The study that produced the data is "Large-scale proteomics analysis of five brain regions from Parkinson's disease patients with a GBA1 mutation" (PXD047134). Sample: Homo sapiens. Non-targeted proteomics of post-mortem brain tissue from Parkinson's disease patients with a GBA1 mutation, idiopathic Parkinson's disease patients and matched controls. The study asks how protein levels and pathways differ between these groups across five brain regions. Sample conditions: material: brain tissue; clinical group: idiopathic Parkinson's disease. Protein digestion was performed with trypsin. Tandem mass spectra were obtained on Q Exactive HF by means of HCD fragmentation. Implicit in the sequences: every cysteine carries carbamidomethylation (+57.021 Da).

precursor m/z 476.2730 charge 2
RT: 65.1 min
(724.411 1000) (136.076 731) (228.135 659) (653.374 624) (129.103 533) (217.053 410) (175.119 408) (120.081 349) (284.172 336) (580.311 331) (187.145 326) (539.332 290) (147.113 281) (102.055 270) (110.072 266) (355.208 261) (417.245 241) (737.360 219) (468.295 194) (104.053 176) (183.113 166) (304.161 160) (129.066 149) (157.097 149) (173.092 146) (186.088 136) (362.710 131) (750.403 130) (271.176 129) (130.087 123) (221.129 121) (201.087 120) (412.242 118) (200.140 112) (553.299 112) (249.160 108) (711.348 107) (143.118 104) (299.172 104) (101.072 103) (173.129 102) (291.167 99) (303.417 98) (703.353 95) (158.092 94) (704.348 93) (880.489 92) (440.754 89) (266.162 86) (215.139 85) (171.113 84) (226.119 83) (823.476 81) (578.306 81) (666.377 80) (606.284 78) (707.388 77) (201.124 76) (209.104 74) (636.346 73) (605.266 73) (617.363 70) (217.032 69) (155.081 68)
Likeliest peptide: QVAHELVR - leaning, 65%; or QAVHELVR - doubtful, 10%; or something unlisted - doubtful, 25%
Two adjacent residues could be the other way round.
Measured neutral mass: 950.531 Da
Identified fragments (top candidate): y1 = 175.119; y5 = 653.374; y6 = 724.411; y6(2+) = 362.710; y7 = 823.476; y7(2+) = 412.242; b2 = 228.135; b3 = 299.172; y1-17 = 158.092; y5-17 = 636.346; y6-17 = 707.388; a1 = 101.072; a2 = 200.140; a3 = 271.176; E immonium = 102.055; H immonium = 110.072